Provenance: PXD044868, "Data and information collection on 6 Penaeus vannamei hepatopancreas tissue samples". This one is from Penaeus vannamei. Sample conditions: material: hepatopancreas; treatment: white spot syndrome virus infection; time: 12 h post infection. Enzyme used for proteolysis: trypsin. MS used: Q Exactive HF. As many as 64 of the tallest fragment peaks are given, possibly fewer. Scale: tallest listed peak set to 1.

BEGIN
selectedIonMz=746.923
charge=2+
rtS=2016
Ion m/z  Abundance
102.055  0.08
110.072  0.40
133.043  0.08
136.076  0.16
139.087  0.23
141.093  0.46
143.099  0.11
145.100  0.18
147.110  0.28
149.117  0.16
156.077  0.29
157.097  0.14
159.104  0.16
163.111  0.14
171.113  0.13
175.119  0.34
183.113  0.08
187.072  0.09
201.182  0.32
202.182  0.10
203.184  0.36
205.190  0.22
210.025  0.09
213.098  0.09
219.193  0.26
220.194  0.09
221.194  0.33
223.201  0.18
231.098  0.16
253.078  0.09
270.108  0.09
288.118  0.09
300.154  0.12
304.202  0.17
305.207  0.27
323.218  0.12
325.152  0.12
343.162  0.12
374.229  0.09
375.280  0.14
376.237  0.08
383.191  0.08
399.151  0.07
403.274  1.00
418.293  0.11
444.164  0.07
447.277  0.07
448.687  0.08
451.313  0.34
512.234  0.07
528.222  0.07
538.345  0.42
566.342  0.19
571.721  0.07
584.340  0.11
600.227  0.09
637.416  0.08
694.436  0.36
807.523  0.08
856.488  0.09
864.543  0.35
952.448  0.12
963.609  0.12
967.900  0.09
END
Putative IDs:
  LGETEVGLGVSK(+304.21) - 0.99
Calculated mass: 1491.8451 Da; Intensity explained: 20%; Protein's organism: Penaeus vannamei; Order not shown by the fragments: L1-G2, T4-E5
Interpreted peaks:
| m/z | ion |
|---|---|
| 102.055 | imm(E) |
| 171.113 | b2 |
| 300.154 | b3 |
| 383.191 | b4-H2O |
| 451.313 | y1 |
| 512.234 | b5-H2O |
| 538.345 | y2 |
| 637.416 | y3 |
| 694.436 | y4 |
| 807.523 | y5 |
| 864.543 | y6 |
| 963.609 | y7 |